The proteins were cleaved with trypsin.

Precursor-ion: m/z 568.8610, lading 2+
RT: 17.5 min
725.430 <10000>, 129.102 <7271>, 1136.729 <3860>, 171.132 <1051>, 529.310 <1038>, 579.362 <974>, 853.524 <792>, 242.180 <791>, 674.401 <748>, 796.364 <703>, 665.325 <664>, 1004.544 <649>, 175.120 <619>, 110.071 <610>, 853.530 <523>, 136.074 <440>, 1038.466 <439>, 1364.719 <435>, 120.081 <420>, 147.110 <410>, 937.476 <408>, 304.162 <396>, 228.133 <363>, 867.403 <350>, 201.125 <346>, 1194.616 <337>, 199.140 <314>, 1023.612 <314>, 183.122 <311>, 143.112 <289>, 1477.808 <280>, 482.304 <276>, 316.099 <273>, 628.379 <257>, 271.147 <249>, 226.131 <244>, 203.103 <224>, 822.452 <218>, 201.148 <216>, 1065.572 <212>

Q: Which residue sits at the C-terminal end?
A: It is arginine (R).

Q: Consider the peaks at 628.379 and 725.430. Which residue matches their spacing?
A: Between the peaks lies a gap of 97.051, matching proline (P), for which the residue mass is 97.053.

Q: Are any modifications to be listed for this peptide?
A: None to report.

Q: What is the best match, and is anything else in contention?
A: {"LGLKPVPGISR": "confident"}

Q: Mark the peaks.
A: 175.120 is y1+ | 529.310 is y5+ | 628.379 is y6+ | 725.430 is y7+ | 853.524 is y8+
Likely interfering peptide: GAVLAVEKDENPPPIR, 3+, precursor 568.98. Ions: 228.133 is b3+ | 579.362 is y5+ | 822.452 is y7+ | 937.476 is y8+ | 1065.572 is y9+ | 1194.616 is y10+ | 1364.719 is y12+ | 1477.808 is y13+